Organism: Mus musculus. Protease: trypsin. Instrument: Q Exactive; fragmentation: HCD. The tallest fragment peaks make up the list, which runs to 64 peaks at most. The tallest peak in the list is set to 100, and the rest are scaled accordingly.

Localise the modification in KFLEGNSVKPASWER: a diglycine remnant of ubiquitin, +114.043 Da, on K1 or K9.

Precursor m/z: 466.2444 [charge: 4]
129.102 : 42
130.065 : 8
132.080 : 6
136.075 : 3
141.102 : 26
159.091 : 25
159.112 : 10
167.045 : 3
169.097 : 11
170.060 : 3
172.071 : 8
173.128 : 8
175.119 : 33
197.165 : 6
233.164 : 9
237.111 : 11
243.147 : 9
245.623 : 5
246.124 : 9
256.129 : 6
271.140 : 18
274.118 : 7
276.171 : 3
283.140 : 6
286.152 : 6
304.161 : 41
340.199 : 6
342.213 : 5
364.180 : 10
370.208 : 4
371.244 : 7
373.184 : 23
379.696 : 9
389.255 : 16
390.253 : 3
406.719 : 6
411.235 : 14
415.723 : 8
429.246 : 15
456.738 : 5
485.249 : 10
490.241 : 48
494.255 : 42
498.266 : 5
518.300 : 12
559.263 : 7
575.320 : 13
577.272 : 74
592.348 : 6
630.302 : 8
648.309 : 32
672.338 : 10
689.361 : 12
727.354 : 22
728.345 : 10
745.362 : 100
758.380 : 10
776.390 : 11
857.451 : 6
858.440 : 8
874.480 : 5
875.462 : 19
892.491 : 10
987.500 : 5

KFLEGNSVK[+114.0429]PASWER, with K9 as the site. Evidence: b3 at 389.255, y7(2+) at 494.255 and b8 at 875.462. Fits K9. Does not fit K1.

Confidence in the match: confident, 99%
Fragment annotation: 745.36 = y6; 577.27 = y4; 490.24 = y3; 494.26 = y7(2+); 304.16 = y2; 175.12 = y1; 648.31 = y5; 141.10 = int PA-CO; 159.09 = immonium W; 373.18 = y6(2+); 727.35 = y6-H2O; 875.46 = b8; 389.26 = b3; 429.25 = int SVK[+114.0429]; 411.24 = int K[+114.0429]PA; 575.32 = b5; 518.30 = b4; 689.36 = b6; 169.10 = int PA; 237.11 = y3-NH3(2+); 776.39 = b7; 364.18 = y6-H2O(2+); 485.25 = y7-H2O(2+); 758.38 = b7-H2O; 672.34 = b6-NH3; 246.12 = int SW-CO; 379.70 = b7-H2O(2+); 172.07 = int GN; 630.30 = y5-H2O; 858.44 = b8-NH3; 274.12 = int SW; 371.24 = b3-H2O; 559.26 = y4-H2O; 340.20 = int K[+114.0429]P; 857.45 = b8-H2O; 286.15 = y2-H2O; 256.13 = int PAS; 498.27 = int K[+114.0429]PAS; 987.50 = y7; 342.21 = int VK[+114.0429]; 245.62 = y3(2+); 276.17 = b2